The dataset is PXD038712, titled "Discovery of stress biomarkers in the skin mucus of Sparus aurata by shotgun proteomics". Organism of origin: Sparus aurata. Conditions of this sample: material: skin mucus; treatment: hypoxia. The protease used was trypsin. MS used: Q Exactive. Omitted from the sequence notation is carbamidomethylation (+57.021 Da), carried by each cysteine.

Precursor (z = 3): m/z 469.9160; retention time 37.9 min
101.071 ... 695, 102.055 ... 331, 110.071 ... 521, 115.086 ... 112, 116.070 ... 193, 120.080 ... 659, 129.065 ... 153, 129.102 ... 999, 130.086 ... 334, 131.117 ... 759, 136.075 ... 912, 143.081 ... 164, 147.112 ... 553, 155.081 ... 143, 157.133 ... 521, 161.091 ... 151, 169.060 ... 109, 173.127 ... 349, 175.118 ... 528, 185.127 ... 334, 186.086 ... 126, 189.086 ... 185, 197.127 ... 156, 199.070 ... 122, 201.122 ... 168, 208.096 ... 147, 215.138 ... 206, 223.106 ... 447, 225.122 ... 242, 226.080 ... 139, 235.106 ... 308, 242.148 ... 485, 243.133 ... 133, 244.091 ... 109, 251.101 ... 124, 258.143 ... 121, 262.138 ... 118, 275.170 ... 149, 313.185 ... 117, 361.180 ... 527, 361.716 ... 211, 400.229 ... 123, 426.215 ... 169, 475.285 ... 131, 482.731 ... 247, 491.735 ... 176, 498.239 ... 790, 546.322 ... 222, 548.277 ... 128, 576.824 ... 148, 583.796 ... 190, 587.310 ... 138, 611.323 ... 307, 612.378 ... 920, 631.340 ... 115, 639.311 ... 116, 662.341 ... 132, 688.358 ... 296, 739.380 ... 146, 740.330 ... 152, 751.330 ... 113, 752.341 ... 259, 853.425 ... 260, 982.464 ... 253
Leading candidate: LQALENQIHGER
Probability: 0.99
Chemical formula: C59H98N20O20; Matched intensity: 33%; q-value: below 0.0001; From protein: Dynactin 3 (p22) (DCTN3, A0A671VMD5); Position in protein: 14-25; Species: Sparus aurata
Peak annotations: 175.12 = y1; 361.18 = y3; 498.24 = y4; 611.32 = y5; 739.38 = y6; 853.43 = y7; 982.46 = y8; 491.74 = y8(2+); 548.28 = y9(2+); 583.80 = y10(2+); 242.15 = b2; 313.19 = b3; 482.73 = y8-H2O(2+); 639.31 = y11-NH3(2+); 225.12 = b2-NH3; 101.07 = imm Q; 102.06 = imm E; 110.07 = imm H